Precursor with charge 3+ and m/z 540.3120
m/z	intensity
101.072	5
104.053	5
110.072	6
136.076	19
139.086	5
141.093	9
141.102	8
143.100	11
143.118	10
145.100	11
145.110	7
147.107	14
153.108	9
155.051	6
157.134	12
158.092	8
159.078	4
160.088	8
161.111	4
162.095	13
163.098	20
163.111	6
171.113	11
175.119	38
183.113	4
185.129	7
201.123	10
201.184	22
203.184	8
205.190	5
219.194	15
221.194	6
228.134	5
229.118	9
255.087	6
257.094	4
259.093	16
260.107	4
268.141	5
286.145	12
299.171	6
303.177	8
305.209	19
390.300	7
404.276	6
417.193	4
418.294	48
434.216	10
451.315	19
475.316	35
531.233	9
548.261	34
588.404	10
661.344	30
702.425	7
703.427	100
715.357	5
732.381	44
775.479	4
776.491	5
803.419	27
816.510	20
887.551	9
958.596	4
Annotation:
101.072	imm. Q
104.053	imm. M
143.118	int GL-CO
157.134	int LA-CO
158.092	y1-NH3
171.113	int GL
175.119	y1
185.129	int LA
201.123	int LD-CO
228.134	int LN
229.118	int LD
260.107	int MQ
299.171	int ALN
303.177	y2
390.300	a1
417.193	y3-NH3
418.294	b1
434.216	y3
475.316	b2
531.233	y4-NH3
548.261	y4
588.404	b3
661.344	y5
703.427	b4
715.357	y6-NH3
732.381	y6
803.419	y7
816.510	b5
887.551	b6
958.596	b7
Possible identities:
#1 (+304.21)-IGLDLAALNMQR (very high, 99%)
Modified residues: an iTRAQ 8-plex tag on the N-terminus
Error: -2.3 ppm
Share of listed intensity explained: 62%
Cleavages seen: 11 of 11
Source protein: Eosinophil peroxidase (EPX, P11678)
Position in protein: 551-562

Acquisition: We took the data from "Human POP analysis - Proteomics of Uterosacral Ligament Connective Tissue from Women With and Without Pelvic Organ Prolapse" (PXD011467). The sample was obtained from Homo sapiens. Recorded for this sample: material: uterosacral ligament connective tissue. The protease here was trypsin. The instrument in this experiment was Q Exactive.